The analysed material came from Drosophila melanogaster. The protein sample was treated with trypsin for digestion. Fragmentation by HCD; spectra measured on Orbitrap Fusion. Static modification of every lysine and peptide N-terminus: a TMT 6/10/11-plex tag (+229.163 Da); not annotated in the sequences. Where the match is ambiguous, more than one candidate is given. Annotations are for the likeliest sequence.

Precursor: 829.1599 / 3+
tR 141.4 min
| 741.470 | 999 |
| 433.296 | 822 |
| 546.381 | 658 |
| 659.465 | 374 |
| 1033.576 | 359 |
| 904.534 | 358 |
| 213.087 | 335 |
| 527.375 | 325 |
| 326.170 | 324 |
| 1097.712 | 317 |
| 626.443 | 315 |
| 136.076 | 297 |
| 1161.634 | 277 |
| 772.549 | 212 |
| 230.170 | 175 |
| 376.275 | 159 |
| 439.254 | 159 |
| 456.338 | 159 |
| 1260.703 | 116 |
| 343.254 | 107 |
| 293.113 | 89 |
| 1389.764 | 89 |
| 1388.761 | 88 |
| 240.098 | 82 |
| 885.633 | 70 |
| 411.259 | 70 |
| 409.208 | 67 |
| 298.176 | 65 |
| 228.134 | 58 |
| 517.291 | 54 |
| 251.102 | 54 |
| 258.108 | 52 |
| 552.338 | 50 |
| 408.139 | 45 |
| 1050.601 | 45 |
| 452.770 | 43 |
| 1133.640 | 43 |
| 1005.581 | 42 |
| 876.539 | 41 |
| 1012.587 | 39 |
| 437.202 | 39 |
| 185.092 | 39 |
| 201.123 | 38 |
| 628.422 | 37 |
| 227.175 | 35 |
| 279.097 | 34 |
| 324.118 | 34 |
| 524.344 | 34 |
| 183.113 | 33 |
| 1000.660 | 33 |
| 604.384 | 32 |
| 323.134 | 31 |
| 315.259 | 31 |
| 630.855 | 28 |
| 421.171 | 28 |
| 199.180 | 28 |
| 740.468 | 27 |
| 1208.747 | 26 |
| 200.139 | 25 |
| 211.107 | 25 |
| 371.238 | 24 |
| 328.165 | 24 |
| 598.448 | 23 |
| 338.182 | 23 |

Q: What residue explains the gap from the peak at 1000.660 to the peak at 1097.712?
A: The step is 97.052; proline (P) has residue mass 97.053 and matches it.

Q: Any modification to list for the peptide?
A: No modifications to list.

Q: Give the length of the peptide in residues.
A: Residue count: 18.

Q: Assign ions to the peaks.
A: 741.470: b5 | 433.296: y2 | 546.381: y3 | 659.465: y4 | 1033.576: b7 | 904.534: b6 | 213.087: int. PD | 527.375: b3 | 326.170: int. PDI | 1097.712: y8 | 626.443: b4 | 136.076: imm Y | 1161.634: b8 | 772.549: y5 | 230.170: cleaved tag | 376.275: y1 | 439.254: int. PDIL | 456.338: b2 | 1260.703: b9 | 343.254: b1 | 293.113: int. YE | 1389.764: b10+i | 1388.761: b10 | 240.098: int. EQ-H2O | 885.633: y6 | 228.134: int. QV | 251.102: int. DY-CO | 258.108: int. EQ | 552.338: int. PDILI | 408.139: int. DYE | 1133.640: a8 | 1005.581: a7 | 876.539: a6 | 185.092: int. PD-CO | 227.175: int. IL | 279.097: int. DY | 1000.660: y7 | 604.384: y9-H2O^2 | 315.259: a1 | 421.171: int. YEQ | 199.180: int. IL-CO | 1208.747: y9-NH3 | 200.139: int. QV-CO | 598.448: a4

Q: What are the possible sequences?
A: LLAVDYEQVQPDILILGK (firm)

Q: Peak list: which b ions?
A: b1, b2, b3, b4, b5, b6, b7, b8, b9 and b10.